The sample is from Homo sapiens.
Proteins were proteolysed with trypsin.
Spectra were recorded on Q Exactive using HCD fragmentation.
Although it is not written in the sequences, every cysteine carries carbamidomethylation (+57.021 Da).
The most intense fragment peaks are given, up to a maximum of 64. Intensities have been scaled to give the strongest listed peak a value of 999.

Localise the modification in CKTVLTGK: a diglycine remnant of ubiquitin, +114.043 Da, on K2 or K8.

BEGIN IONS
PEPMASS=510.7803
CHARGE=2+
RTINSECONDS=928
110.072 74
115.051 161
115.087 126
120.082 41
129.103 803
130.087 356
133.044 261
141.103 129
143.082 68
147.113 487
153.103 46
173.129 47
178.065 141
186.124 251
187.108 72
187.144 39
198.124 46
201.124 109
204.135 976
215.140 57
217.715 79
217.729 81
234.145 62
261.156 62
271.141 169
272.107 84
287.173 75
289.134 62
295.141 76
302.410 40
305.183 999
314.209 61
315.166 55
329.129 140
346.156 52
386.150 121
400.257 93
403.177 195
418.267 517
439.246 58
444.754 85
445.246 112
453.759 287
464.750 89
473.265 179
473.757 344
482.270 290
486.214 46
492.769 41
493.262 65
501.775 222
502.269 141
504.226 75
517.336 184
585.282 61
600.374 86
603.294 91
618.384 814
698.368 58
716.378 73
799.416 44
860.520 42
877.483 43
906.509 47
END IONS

y2 at 204.135, y3 at 305.183 and y6 at 618.384 can be explained by K2 but not by K8. The peptide is CK(+114.04)TVLTGK, with the modification on K2.

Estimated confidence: secure, 99%
Assigned peaks:
ion	m/z
y1-H2O	129.103
y1-NH3	130.087
a1	133.044
y1	147.113
y2-H2O	186.124
y2-NH3	187.108
internal LT-CO	187.144
y4-NH3++	201.124
y2	204.135
internal LT	215.140
y3-H2O	287.173
y3	305.183
internal TVL	314.209
b2-NH3	386.150
y4-H2O	400.257
b2	403.177
y4	418.267
b3-H2O	486.214
precursor-H2O++	501.775
precursor-NH3++	502.269
b3	504.226
y5	517.336
b4-H2O	585.282
y6-H2O	600.374
b4	603.294
y6	618.384
b5-H2O	698.368
b5	716.378
b6-H2O	799.416
y7	860.520